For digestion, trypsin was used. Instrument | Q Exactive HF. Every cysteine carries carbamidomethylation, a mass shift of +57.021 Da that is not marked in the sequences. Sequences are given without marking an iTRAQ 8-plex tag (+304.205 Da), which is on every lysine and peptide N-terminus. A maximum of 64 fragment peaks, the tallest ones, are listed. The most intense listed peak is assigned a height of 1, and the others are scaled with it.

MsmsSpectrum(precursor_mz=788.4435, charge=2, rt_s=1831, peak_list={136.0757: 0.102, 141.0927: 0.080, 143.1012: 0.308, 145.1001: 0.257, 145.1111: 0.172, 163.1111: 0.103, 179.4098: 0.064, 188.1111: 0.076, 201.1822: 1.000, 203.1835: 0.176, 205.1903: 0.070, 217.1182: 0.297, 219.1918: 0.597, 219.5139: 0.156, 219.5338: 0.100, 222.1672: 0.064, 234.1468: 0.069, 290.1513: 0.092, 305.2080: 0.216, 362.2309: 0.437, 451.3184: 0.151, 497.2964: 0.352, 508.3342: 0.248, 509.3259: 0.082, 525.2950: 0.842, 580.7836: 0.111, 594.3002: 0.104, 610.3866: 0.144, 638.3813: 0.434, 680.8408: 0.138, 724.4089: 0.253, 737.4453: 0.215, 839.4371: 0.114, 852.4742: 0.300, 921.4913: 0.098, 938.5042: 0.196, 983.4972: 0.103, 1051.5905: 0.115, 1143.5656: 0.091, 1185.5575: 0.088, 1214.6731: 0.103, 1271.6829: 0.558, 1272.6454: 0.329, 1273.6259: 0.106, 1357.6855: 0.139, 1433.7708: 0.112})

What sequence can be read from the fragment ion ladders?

Precursor record: m/z 788.4435 | charge 2+ | neutral mass 1574.872 Da.

In the y series, reading runs from the C-terminus and begins at water plus a proton (19.018):
y1 451.3184: +432.3006 = K(+304.21)
y2 508.3342: +57.0158 = G
y4 724.4089: +216.0747 = a gap, perhaps D + T, or E + S
y5 839.4371: +115.0282 = D
y6 938.5042: +99.0671 = V
y7 1051.5905: +113.0863 = L/I
MH+ exceeds the last y ion by 524.29, corresponding to a gap, perhaps G + Y, after taking off the terminal +304.21

Beginning at a proton (1.007), read the b ions from the N-terminus:
b1 362.2309: +361.2236 = G with the terminal +304.21
b2 525.2950: +163.0641 = Y
b3 638.3813: +113.0863 = L/I
b4 737.4453: +99.0640 = V
b5 852.4742: +115.0289 = D

Putting the steps together: GYLVD(216.0747 Da)GK. This is not a full sequence. L stands for leucine or isoleucine, which have the same mass.

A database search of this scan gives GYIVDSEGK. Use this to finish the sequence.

Gap 216.0747 -> SE (216.075)
Calculated mass 1574.877 Da; observed 1574.872 Da.

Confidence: very strong, 99%
Assigned peaks: 525.2950 is b(2) | 362.2309 is b(1) | 638.3813 is b(3) | 497.2964 is a(2) | 852.4742 is b(5) | 724.4089 is y(4) | 508.3342 is y(2) | 737.4453 is b(4) | 938.5042 is y(6) | 451.3184 is y(1) | 610.3866 is a(3) | 1051.5905 is y(7) | 839.4371 is y(5) | 136.0757 is immonium Y | 921.4913 is b(6)-18